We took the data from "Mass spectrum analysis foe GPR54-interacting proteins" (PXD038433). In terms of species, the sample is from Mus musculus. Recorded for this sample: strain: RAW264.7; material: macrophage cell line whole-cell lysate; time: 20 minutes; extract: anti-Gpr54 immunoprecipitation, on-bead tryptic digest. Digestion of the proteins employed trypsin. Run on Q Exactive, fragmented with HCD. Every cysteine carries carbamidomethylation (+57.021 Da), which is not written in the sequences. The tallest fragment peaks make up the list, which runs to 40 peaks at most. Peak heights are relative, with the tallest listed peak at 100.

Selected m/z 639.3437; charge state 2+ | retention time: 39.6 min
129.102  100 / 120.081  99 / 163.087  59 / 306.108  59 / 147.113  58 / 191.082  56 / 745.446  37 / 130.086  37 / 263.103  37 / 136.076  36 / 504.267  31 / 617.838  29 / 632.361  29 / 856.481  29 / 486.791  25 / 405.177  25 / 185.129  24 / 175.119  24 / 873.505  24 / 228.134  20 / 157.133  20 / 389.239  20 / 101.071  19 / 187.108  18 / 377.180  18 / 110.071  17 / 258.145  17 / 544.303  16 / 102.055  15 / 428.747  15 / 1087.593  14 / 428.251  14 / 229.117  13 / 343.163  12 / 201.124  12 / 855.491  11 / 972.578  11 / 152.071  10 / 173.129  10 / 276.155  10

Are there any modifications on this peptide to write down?
Yes. Modification(s): carbamylation on the N-terminus.

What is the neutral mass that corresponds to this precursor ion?
By the relation M = (m/z − 1.00728) × 2, M is 1276.673 Da.

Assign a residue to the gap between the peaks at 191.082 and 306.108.
It works out to 115.026, which fits aspartate (D) (residue mass 115.027).

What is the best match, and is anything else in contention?
  [+43.0058]-FDVQLKDLEK, 90%

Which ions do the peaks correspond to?
imm. Q	101.071
imm. E	102.055
imm. F	120.081
y1-H2O	129.102
y1-NH3	130.086
y1	147.113
a1	163.087
b1	191.082
int. DL-CO	201.124
int. VQ	228.134
int. DL	229.117
y2-H2O	258.145
y2	276.155
b2	306.108
int. DVQ	343.163
a3	377.180
y3	389.239
b3	405.177
y7-H2O^2	428.251
y7-NH3^2	428.747
y8^2	486.791
y4	504.267
y9^2	544.303
y5	632.361
y6	745.446
y7-H2O	855.491
y7-NH3	856.481
y7	873.505
y8	972.578
y9	1087.593

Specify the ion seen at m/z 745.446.
m/z 745.446 = y6; the last 6 residues (LKDLEK), charge 1+.

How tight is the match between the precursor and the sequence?
With a calculated m/z of 639.3404, the error comes to +5.1 ppm.

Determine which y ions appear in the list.
y1, y2, y3, y4, y5, y6, y7, y8 and y9.